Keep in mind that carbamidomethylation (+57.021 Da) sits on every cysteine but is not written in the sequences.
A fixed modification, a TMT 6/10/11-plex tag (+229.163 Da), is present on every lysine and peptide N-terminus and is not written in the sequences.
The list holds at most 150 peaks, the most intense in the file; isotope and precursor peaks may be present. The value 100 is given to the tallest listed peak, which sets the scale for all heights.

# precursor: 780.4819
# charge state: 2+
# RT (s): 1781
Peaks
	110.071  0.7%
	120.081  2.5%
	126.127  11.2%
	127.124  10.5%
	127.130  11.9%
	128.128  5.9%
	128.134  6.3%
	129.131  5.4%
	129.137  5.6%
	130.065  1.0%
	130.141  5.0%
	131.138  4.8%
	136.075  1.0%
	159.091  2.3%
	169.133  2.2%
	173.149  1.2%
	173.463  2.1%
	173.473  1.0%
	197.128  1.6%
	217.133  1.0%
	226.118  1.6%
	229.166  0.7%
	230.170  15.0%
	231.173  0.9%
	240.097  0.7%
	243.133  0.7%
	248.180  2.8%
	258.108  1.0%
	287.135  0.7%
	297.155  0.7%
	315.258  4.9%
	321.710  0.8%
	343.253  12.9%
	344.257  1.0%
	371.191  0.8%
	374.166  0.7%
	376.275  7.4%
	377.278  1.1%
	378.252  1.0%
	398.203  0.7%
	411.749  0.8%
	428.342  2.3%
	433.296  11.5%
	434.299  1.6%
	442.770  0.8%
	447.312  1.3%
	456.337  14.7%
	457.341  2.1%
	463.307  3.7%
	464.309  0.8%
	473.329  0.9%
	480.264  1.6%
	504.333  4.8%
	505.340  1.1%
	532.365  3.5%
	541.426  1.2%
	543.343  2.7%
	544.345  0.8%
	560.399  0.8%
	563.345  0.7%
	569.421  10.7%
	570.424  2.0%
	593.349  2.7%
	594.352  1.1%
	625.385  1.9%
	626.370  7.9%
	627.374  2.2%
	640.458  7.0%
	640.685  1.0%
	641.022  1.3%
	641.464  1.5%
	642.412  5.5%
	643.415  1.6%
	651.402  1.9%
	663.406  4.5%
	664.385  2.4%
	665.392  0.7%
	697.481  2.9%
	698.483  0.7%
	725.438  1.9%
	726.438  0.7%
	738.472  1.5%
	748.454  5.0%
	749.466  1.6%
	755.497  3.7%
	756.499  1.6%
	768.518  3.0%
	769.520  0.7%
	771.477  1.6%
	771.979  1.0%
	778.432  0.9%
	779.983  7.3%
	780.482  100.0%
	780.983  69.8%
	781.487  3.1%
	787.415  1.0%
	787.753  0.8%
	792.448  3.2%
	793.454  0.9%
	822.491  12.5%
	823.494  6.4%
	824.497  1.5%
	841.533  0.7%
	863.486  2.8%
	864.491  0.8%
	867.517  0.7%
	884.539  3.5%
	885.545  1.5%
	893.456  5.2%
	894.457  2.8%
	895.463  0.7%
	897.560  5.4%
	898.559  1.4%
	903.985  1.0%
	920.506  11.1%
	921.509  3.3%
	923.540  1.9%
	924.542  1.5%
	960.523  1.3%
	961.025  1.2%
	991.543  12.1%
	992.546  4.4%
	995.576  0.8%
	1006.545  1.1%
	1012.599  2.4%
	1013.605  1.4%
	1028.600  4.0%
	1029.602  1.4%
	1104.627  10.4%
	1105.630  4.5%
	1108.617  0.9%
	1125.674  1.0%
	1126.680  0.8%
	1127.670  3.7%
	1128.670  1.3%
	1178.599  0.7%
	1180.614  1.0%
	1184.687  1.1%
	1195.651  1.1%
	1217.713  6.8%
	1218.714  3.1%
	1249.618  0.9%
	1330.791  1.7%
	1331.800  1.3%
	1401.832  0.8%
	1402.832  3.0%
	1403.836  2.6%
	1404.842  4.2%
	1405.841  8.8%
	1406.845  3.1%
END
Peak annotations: tag reporter = 126.127 | tag reporter = 127.124 | tag reporter = 127.130 | tag reporter = 128.128 | tag reporter = 128.134 | tag reporter = 129.131 | tag reporter = 129.137 | tag reporter = 130.141 | tag reporter = 131.138 | cleaved tag = 230.170 | cleaved tag isotope = 231.173 | GAE-H2O internal = 240.097 | GAE internal = 258.108 | a1 = 315.258 | b1 = 343.253 | b1 isotope = 344.257 | y1 = 376.275 | y1 isotope = 377.278 | a2 = 428.342 | y2 = 433.296 | y2 isotope = 434.299 | b2 = 456.337 | b2 isotope = 457.341 | y3 = 532.365 | a3 = 541.426 | b3 = 569.421 | b3 isotope = 570.424 | b4 = 640.458 | b4 isotope = 641.464 | y4 = 663.406 | b5 = 697.481 | b5 isotope = 698.483 | b6 = 768.518 | b6 isotope = 769.520 | precursor-H2O++ = 771.477 | precursor-H2O++ isotope = 771.979 | precursor++ = 780.482 | precursor++ isotope = 780.983 | precursor++ 2nd isotope = 781.487 | y5 = 792.448 | y5 isotope = 793.454 | y6 = 863.486 | y6 isotope = 864.491 | b7 = 897.560 | b7 isotope = 898.559 | y7 = 920.506 | y7 isotope = 921.509 | y8 = 991.543 | y8 isotope = 992.546 | b8 = 1028.600 | b8 isotope = 1029.602 | y9 = 1104.627 | y9 isotope = 1105.630 | b9 = 1127.670 | b9 isotope = 1128.670 | b10 = 1184.687 | y10 = 1217.713 | y10 isotope = 1218.714
Peptide candidates: {"LIIAGAEMVGK": "99%"}
PTMs: only the fixed ones
Calculated monoisotopic mass: 1558.9522 Da
Precursor error: -1.9 ppm
Explained intensity: 70%
Bond coverage: 10 of 10
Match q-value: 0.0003
Protein match: Senescence domain-containing protein (CTHT_0037910, G0S883)
Protein positions: 285-295
Neutral mass: 1558.949 Da

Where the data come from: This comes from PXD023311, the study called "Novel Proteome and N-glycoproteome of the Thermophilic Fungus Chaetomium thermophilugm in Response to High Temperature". Sample origin: Thermochaetoides thermophila. Sample details: strain: CGMCC 3.17990; material: mycelium; medium: CCM medium; time: 3 days growth; temperature: 30, 50 and 55 °C mixed in one TMT set; fraction: 1. Protease used: trypsin. Mass spectrometer Q Exactive Plus, fragmentation HCD.